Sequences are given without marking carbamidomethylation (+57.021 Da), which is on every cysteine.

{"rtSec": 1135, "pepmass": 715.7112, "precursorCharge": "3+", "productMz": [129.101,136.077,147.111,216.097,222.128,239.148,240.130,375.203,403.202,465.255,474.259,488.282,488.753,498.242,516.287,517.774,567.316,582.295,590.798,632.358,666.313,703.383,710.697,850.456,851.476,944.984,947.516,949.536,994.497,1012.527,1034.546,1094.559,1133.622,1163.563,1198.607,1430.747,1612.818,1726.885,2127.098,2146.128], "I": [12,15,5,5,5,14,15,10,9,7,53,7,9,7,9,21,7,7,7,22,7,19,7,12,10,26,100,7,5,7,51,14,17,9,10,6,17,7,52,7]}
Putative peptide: QKYISQYTVSPFATRPMK - confident, 99%
Mods: none; Share of listed intensity explained: 78%; Cleavages seen: 10 of 17; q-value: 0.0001; Order not fixed by the main ion series: Q1-K2, Y3-I4, S5-T8, T14-R15, P16-M17
Peak identities:
129.101 → y1-H2O
136.077 → imm. Y
147.111 → y1
216.097 → int. SQ
239.148 → b2-H2O
240.130 → b2-NH3
375.203 → y3
403.202 → b3-NH3
465.255 → y8-H2O^2+
474.259 → y8^2+
498.242 → b8-NH3^2+
516.287 → b4-NH3
517.774 → y9^2+
567.316 → y10^2+
590.798 → b10-H2O^2+
632.358 → y5
703.383 → y6
850.456 → y7
944.984 → y16^2+
947.516 → y8
994.497 → b8-H2O
1012.527 → b8
1034.546 → y9
1094.559 → b9-NH3
1133.622 → y10
1198.607 → b10
1612.818 → y14

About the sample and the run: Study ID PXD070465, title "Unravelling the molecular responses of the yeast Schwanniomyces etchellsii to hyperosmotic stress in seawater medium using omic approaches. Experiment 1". The sample: organism: Schwanniomyces etchellsii; strain: CECT 11406; material: yeast cells. The sample was digested using trypsin. The instrument was TripleTOF 6600+.